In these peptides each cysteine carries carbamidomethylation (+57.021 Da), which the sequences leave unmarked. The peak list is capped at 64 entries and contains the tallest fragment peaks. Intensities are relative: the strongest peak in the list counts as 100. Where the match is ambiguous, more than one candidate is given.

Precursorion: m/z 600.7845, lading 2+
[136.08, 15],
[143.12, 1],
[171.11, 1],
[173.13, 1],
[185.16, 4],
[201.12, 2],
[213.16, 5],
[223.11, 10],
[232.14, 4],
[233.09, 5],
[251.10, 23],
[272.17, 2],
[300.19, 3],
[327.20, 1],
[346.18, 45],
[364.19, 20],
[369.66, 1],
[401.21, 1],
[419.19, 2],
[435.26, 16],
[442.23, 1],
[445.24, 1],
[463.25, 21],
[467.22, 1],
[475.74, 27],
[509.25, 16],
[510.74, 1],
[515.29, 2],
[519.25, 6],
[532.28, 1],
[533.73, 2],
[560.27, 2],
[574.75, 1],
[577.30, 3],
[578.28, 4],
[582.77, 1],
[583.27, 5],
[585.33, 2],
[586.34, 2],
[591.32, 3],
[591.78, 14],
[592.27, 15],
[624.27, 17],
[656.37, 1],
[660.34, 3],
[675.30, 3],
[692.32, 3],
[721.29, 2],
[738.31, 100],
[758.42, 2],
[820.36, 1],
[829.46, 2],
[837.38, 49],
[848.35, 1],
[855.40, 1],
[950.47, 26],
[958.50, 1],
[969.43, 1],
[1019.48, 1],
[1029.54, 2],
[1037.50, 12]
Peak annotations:
* 232.14 = y2
* 509.25 = y4
* 624.27 = y5
* 738.31 = y6
* 369.66 = y6^2
* 837.38 = y7
* 419.19 = y7^2
* 950.47 = y8
* 475.74 = y8^2
* 1037.50 = y9
* 519.25 = y9^2
* 251.10 = b2
* 364.19 = b3
* 463.25 = b4
* 577.30 = b5
* 692.32 = b6
* 969.43 = b8
* 721.29 = y6-NH3
* 820.36 = y7-NH3
* 467.22 = y8-NH3^2
* 1019.48 = y9-H2O
* 510.74 = y9-NH3^2
* 233.09 = b2-H2O
* 346.18 = b3-H2O
* 445.24 = b4-H2O
* 560.27 = b5-NH3
* 675.30 = b6-NH3
* 223.11 = a2
* 435.26 = a4
* 591.78 = prec-H2O^2
* 592.27 = prec-NH3^2
* 173.13 = internal SL-CO
* 185.16 = internal LV-CO
* 201.12 = internal SL
* 213.16 = internal LV
* 300.19 = internal SLV
* 327.20 = internal LVN
* 442.23 = internal LVND
* 136.08 = imm Y
Ranking:
- YSLVNDYNGR (secure)
Formula: C52H77N15O18
Precursor mass error: -2.2 ppm
Bonds covered: 7 of 9
Neutral mass: 1199.554 Da
Stretches of unproven order: Y7-N8, G9-R10

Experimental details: Precursors were fragmented using HCD. Origin: chemical peptide synthesis.